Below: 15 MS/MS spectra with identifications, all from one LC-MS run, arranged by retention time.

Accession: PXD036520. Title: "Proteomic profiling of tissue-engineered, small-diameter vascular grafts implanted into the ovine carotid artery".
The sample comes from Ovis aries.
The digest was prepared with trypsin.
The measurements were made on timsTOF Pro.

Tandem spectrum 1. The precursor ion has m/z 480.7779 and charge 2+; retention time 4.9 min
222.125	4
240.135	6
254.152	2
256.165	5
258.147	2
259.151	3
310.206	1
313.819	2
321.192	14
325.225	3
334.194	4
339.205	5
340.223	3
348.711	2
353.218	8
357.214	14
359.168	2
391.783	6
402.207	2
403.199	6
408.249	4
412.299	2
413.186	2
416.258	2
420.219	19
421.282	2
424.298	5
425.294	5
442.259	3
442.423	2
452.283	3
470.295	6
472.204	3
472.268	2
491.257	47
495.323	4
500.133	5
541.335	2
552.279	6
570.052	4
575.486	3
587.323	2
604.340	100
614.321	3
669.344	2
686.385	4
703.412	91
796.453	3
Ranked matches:
1. EKVLASSAR	99%
Explained peaks:
- y4, 420.219
- y5 +A, 491.257
- y6 +L, 604.340
- y7 +V, 703.412
- y8++ +K, 416.258
- b2 +EK, 258.147
- b3 +V, 357.214
- b4 +L, 470.295
- b5 +A, 541.335
- y4-H2O, 402.207
- y4-NH3, 403.199
- y6-NH3, 587.323
- y7-NH3, 686.385
- b2-H2O, 240.135
- b3-H2O, 339.205
- b4-H2O, 452.283
- precursor-NH3++, 472.268

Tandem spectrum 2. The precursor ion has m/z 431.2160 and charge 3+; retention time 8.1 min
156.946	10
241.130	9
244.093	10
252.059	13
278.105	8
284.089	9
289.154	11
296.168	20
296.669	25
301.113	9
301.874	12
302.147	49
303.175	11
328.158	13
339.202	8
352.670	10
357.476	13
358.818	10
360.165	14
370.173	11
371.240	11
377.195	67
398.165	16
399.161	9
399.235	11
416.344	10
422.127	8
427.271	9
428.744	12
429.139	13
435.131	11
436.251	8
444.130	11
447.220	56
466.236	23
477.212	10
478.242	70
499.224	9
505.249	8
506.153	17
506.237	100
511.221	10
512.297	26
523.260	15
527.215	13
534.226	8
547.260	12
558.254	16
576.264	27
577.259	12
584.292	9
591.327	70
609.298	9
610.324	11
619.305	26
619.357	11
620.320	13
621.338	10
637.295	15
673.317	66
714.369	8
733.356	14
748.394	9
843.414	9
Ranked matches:
1. GYREIPEGNEK	99%
Explained peaks:
- y4, 447.220
- y5 +E, 576.264
- y6 +P, 673.317
- b3 +GYR, 377.195
- b4 +E, 506.237
- y5-H2O, 558.254
- y6-H2O++, 328.158
- y10-NH3++, 609.298
- b3-NH3, 360.165
- a4, 478.242
- internal EGN, 301.113
- internal PEGN, 398.165
- internal REI, 399.235
- internal PEGNE, 527.215

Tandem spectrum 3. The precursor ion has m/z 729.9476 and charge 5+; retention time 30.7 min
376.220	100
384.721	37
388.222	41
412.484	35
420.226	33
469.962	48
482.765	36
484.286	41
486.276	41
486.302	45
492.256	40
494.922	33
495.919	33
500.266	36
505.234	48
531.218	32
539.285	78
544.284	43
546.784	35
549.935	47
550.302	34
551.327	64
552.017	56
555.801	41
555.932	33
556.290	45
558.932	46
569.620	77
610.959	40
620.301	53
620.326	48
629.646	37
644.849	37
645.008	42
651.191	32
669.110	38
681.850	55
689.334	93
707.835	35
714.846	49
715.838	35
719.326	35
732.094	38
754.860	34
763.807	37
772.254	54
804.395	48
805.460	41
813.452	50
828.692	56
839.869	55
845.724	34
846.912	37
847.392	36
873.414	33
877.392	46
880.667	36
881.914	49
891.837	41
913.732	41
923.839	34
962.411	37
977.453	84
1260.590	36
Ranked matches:
1. LRVDKNSWQEGDTYAC[Carbamidomethyl]VVM[Oxidation]HEALHNHYTQK	90%
Explained peaks:
- y3 +TQK, 376.220
- y4 +Y, 539.285
- y9++, 556.290
- y11++ +HE, 689.334
- y16++, 977.453
- b4, 484.286
- b7 +KNS, 813.452
- b8++ +W, 500.266
- b12++, 714.846
- b14++ +TY, 846.912
- b21+++, 845.724
- b10-NH3++, 620.301
- b15-H2O++, 873.414
- internal SWQE, 531.218

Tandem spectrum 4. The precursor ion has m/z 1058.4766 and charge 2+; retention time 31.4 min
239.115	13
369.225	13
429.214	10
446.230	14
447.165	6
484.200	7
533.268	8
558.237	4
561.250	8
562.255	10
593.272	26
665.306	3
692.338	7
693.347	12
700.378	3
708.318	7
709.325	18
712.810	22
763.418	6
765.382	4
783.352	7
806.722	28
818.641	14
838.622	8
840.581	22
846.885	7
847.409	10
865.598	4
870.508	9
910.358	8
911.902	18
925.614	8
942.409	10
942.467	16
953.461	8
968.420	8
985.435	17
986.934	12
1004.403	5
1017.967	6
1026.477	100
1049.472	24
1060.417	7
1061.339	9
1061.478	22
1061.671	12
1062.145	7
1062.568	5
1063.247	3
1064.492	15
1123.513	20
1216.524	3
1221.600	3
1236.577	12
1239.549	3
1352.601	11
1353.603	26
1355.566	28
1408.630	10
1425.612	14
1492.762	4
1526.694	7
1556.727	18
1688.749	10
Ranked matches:
1. FFEHFGDLSSADAVM[Oxidation]NNAK	99%
Explained peaks:
- y4, 446.230
- y5 +M[Oxidation], 593.272
- y6 +V, 692.338
- y11, 1123.513
- y11++, 562.255
- y12 +L, 1236.577
- y14 +GD, 1408.630
- y16++ +HF, 846.885
- b4, 561.250
- b5 +F, 708.318
- b13++, 712.810
- b18++, 985.435
- y4-NH3, 429.214
- precursor-CH4SO++, 1026.477
- precursor-H2O++, 1049.472
- internal M[Oxidation]NNA, 447.165

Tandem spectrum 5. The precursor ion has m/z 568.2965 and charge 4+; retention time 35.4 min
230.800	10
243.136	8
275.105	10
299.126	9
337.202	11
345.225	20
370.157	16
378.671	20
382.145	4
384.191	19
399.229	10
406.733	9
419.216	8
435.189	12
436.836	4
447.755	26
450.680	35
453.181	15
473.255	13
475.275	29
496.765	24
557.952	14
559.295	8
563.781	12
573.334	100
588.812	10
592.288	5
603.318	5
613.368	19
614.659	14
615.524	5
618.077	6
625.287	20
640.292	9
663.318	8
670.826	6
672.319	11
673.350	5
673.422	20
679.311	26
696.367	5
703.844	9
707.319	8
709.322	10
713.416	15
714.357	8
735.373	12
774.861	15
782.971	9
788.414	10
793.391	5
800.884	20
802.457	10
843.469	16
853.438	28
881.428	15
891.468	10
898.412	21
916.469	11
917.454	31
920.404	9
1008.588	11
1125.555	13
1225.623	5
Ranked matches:
1. IEWHLNAFNTKDEVVEAVR	90%
Explained peaks:
- y3 +AVR, 345.225
- y5 +VE, 573.334
- y8 +DEV, 916.469
- y16+++, 614.659
- b2 +IE, 243.136
- b6, 793.391
- b9 +AFN, 1125.555
- b12++ +TKD, 735.373
- precursor-H2O++++, 563.781
- internal VVEA, 399.229

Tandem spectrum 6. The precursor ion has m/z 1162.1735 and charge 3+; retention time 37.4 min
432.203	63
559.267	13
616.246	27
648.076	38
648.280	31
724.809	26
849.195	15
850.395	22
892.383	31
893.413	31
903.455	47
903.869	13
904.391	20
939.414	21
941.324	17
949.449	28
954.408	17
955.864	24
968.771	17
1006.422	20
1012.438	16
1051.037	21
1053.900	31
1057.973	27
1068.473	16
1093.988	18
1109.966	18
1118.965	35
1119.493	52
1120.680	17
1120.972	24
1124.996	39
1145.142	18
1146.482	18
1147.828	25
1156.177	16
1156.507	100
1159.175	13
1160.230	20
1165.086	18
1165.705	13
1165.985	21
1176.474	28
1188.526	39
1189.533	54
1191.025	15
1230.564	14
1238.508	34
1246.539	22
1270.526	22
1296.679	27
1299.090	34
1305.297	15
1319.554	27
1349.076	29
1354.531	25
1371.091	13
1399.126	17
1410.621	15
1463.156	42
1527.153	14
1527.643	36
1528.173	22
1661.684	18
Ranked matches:
1. ERC[Carbamidomethyl]LEGFLQDPEGNC[Carbamidomethyl]VDINEC[Carbamidomethyl]TSLSEPC[Carbamidomethyl]R	90%
Explained peaks:
- y3 +PC[Carbamidomethyl]R, 432.203
- y5 +SE, 648.280
- y8 +TSL, 949.449
- y10 +EC[Carbamidomethyl], 1238.508
- y19++, 1118.965
- y20++ +D, 1176.474
- b4, 559.267
- b7 +EGF, 892.383
- b20++, 1188.526
- b26++, 1527.153
- y12-NH3++, 724.809
- y19-H2O++, 1109.966
- b10-H2O, 1230.564
- b18-H2O++, 1057.973
- b24-NH3++, 1410.621
- precursor-H2O+++, 1156.177
- precursor-NH3+++, 1156.507
- b26++ iso1, 1527.643

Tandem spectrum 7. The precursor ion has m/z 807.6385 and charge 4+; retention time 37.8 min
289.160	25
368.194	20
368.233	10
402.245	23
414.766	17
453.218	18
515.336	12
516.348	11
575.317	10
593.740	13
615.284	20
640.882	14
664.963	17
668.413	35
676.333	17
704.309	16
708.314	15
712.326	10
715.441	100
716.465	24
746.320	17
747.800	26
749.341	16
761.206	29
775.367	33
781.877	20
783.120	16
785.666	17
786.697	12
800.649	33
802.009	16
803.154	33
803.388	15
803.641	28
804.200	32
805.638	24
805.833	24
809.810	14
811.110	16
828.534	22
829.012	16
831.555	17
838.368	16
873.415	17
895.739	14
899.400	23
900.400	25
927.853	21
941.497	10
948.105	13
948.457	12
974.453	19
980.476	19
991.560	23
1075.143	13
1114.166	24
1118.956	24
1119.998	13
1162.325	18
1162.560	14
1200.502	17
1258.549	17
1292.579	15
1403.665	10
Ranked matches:
1. VGTKC[Carbamidomethyl]C[Carbamidomethyl]AKPESERMPC[Carbamidomethyl]TEDYLSLILNR	90%
Explained peaks:
- y2 +NR, 289.160
- y3 +L, 402.245
- y4 +I, 515.336
- y6 +SL, 715.441
- y7 +L, 828.534
- y7++, 414.766
- y23+++, 948.105
- b8++, 453.218
- b17+++, 664.963
- b19++ +ED, 1118.956
- b19+++, 746.320
- b20++ +Y, 1200.502
- b21+++ +L, 838.368
- b25+++, 980.476
- b4-H2O, 368.233
- precursor-NH3++++, 803.388
- precursor-NH3++++ iso1, 803.641

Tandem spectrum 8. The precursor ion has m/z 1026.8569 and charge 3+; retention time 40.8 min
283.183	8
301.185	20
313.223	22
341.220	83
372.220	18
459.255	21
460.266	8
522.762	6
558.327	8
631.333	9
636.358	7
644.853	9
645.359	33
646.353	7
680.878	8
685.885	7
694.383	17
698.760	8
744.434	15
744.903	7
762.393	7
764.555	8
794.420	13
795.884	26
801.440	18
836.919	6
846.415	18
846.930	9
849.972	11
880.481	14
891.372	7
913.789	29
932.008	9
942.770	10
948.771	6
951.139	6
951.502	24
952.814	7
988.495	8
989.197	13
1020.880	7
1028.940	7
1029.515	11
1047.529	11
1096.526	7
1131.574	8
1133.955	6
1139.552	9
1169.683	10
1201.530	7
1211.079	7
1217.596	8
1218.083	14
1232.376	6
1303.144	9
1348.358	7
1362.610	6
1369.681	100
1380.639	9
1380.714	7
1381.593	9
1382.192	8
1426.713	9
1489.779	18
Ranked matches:
1. NLLPETEYKVTVTPIYDDGEGVSVSAPGK	90%
Explained peaks:
- y3 +PGK, 301.185
- y4 +A, 372.220
- y5 +S, 459.255
- y6 +V, 558.327
- y7 +S, 645.359
- y8 +V, 744.434
- y9 +G, 801.440
- y14, 1380.639
- y16++ +PI, 795.884
- y17++ +T, 846.415
- y26++, 1369.681
- b3 +NLL, 341.220
- b11++, 644.853
- b12++ +V, 694.383
- b13++ +T, 744.903
- b15++ +PI, 849.972
- b20++, 1139.552
- b22++ +GV, 1217.596
- y14-H2O, 1362.610
- a3, 313.223

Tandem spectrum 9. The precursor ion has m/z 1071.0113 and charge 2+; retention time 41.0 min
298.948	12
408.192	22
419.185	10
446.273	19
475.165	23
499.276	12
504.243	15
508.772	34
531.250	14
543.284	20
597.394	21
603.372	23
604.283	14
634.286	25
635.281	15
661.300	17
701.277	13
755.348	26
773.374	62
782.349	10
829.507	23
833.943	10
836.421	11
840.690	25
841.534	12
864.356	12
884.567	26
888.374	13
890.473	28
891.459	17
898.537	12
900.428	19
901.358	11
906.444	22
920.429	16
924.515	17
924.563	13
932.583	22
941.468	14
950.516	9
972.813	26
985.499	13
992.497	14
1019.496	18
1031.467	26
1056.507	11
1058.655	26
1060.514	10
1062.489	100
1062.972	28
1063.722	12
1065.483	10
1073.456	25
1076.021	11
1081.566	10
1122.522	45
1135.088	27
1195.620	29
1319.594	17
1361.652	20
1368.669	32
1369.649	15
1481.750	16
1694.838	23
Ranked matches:
1. [Acetyl]-SSEEGKLFVGGLNFNTDER	90%
Explained peaks:
- y3 +DER, 419.185
- y5 +NT, 634.286
- y9, 1065.483
- y10 +G, 1122.522
- y12 +FV, 1368.669
- y13 +L, 1481.750
- y15++ +GK, 833.943
- b4, 475.165
- b7 +GKL, 773.374
- b8 +F, 920.429
- b9 +V, 1019.496
- b7-H2O, 755.348
- precursor-NH3++, 1062.489

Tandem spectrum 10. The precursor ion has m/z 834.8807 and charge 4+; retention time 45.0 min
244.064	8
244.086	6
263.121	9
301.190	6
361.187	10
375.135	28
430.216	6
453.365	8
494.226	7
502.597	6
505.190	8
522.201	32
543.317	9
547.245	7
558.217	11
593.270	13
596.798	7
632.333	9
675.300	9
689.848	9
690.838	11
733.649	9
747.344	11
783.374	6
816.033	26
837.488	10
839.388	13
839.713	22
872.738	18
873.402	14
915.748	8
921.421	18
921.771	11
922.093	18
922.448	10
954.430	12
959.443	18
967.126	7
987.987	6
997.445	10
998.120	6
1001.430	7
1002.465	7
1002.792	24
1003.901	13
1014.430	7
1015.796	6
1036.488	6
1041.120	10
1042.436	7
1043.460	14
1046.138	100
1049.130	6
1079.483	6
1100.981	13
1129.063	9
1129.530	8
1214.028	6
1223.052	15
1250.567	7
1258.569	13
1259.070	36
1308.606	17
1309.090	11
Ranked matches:
1. TVMENFVAFVDKC[Carbamidomethyl]C[Carbamidomethyl]AADDKEGC[Carbamidomethyl]FVLEGPK	90%
Explained peaks:
- y3 +GPK, 301.190
- y5 +LE, 543.317
- y11++, 632.333
- y12++ +D, 689.848
- y13++ +D, 747.344
- y19+++, 733.649
- y21++ +FV, 1223.052
- y22++ +A, 1258.569
- y22+++, 839.388
- y24+++ +FV, 921.421
- y25+++ +N, 959.443
- y26+++ +E, 1002.465
- y27+++ +M, 1046.138
- y21-H2O++, 1214.028
- b5-NH3, 558.217
- internal NFV, 361.187
- internal MEN, 375.135
- internal MENF, 522.201
- y26+++ iso1, 1002.792
- y22++ iso1, 1259.070

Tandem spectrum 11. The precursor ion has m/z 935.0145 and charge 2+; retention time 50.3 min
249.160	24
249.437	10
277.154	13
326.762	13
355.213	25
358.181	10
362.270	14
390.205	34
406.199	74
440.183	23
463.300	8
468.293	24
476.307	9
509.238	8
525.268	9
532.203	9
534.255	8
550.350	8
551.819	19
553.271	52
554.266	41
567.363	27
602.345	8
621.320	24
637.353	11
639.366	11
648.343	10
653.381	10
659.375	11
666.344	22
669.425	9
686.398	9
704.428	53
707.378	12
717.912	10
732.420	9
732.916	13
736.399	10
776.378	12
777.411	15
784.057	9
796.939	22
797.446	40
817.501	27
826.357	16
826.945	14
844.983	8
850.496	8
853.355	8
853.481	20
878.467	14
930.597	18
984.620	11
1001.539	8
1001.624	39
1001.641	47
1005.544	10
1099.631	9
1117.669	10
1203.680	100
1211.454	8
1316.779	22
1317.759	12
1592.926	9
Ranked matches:
1. YLEFISDAIIHVLHAK	99%
Explained peaks:
- y3 +HAK, 355.213
- y4 +L, 468.293
- y5 +V, 567.363
- y6 +H, 704.428
- y7 +I, 817.501
- y8 +I, 930.597
- y9 +A, 1001.624
- y11 +SD, 1203.680
- y11++, 602.345
- y12 +I, 1316.779
- y13++ +F, 732.420
- y14++ +E, 796.939
- y15++ +L, 853.481
- b2 +YL, 277.154
- b3 +E, 406.199
- b4 +F, 553.271
- b5 +I, 666.344
- y10-NH3, 1099.631
- y15-NH3++, 844.983
- b5-H2O, 648.343
- a2, 249.160
- a4, 525.268
- internal LEF, 390.205
- internal IIHV, 463.300
- y13++ iso1, 732.916
- y14++ iso1, 797.446

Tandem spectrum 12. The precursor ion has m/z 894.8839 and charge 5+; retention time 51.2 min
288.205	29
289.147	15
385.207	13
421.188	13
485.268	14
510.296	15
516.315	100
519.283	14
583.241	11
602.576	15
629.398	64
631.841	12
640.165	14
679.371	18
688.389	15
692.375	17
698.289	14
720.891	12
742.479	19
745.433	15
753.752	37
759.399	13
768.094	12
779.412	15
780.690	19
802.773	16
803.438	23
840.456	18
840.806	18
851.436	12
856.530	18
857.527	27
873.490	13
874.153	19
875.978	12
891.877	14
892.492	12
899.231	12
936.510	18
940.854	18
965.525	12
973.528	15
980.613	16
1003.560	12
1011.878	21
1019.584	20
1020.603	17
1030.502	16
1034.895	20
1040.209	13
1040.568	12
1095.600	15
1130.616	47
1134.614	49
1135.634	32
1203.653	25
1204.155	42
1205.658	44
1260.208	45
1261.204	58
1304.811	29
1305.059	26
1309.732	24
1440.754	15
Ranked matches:
1. ALPQHLKPFETLLSQNKGGQAFIVGDQISFADYNLLDLLR	90%
Explained peaks:
- y2 +LR, 288.205
- y4 +DL, 516.315
- y5 +L, 629.398
- y6 +L, 742.479
- y7 +N, 856.530
- y8 +Y, 1019.584
- y8++, 510.296
- y9 +D, 1134.614
- y10 +A, 1205.658
- b11++, 631.841
- b12++ +L, 688.389
- b17++, 973.528
- b21+++, 753.752
- b22++ +F, 1203.653
- b22+++, 802.773
- b23++ +I, 1260.208
- b23+++, 840.456
- b24++ +V, 1309.732
- b24+++, 873.490
- b25+++ +G, 892.492
- b29+++, 1040.209
- internal IVGD, 385.207
- b22++ iso1, 1204.155

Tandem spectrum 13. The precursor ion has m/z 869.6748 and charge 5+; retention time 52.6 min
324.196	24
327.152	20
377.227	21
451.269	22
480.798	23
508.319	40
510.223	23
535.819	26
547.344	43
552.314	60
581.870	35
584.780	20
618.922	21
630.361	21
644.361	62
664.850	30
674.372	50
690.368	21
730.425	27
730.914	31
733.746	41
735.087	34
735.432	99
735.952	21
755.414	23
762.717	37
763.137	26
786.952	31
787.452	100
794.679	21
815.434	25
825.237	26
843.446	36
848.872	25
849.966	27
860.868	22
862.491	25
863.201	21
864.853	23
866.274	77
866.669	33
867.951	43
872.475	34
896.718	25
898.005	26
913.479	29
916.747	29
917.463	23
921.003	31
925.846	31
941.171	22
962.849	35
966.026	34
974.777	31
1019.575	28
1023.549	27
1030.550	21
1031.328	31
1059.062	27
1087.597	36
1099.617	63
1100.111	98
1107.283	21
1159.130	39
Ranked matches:
1. LLSHTLLVTLAC[Carbamidomethyl]HLPNDFTPAVHASLDKFLANVSTVLTSK	90%
Explained peaks:
- y5, 547.344
- y7 +ST, 735.432
- y10 +ANV, 1019.575
- y18++, 966.026
- y18+++, 644.361
- y21++ +PAV, 1099.617
- b4, 451.269
- b5 +T, 552.314
- b11++, 581.870
- b14++ +C[Carbamidomethyl]HL, 786.952
- b18++, 1023.549
- b6-H2O++, 324.196
- b9-H2O++, 480.798
- precursor-NH3^5, 866.274
- y21++ iso1, 1100.111

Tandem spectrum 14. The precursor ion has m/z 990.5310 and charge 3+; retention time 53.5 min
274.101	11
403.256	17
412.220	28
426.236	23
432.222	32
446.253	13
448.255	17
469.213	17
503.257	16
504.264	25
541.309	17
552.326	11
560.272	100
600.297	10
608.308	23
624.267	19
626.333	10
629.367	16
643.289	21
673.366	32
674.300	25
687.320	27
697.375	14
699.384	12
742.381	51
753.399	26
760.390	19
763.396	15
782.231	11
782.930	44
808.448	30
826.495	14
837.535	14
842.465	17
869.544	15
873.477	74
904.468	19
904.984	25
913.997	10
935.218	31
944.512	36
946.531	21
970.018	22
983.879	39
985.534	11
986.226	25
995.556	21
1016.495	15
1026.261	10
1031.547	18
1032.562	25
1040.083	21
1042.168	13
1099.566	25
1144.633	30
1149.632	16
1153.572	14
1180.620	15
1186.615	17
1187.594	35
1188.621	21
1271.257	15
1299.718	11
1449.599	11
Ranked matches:
1. SGESPTTNVLLSPLSVATALSALSLGAEQR	90%
Explained peaks:
- y3 +EQR, 432.222
- y4 +A, 503.257
- y5 +G, 560.272
- y6 +L, 673.366
- y7 +S, 760.390
- y8 +L, 873.477
- y9 +A, 944.512
- y10 +S, 1031.547
- y11 +L, 1144.633
- b3 +SGE, 274.101
- b11, 1099.566
- b12 +S, 1186.615
- y7-H2O, 742.381
- y21-H2O++, 1040.083

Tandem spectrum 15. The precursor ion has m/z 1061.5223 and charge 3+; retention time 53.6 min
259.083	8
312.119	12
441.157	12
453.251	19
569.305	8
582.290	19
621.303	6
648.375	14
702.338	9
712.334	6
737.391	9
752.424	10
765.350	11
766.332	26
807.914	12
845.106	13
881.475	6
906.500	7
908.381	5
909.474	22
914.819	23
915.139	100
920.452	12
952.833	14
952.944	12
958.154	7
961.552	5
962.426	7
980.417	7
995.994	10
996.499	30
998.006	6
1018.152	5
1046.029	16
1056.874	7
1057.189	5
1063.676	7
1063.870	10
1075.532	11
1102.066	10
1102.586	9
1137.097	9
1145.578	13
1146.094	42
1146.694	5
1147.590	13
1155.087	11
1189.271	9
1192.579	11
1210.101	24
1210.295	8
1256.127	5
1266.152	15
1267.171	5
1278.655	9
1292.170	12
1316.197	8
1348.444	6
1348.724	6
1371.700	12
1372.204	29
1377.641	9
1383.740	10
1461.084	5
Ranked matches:
1. [Gln->pyro-Glu]-QAEEPNLQSLVSQYFQTVADYGKDLVEK	90%
Explained peaks:
- y17++, 995.994
- y19++ +LV, 1102.066
- y20++ +S, 1145.578
- y22++ +LQ, 1266.152
- y24++ +PN, 1371.700
- b3 +[Gln->pyro-Glu]-QAE, 312.119
- b4 +E, 441.157
- b7 +PNL, 765.350
- b9 +QS, 980.417
- b11 +LV, 1192.579
- b9-H2O, 962.426
- y24++ iso1, 1372.204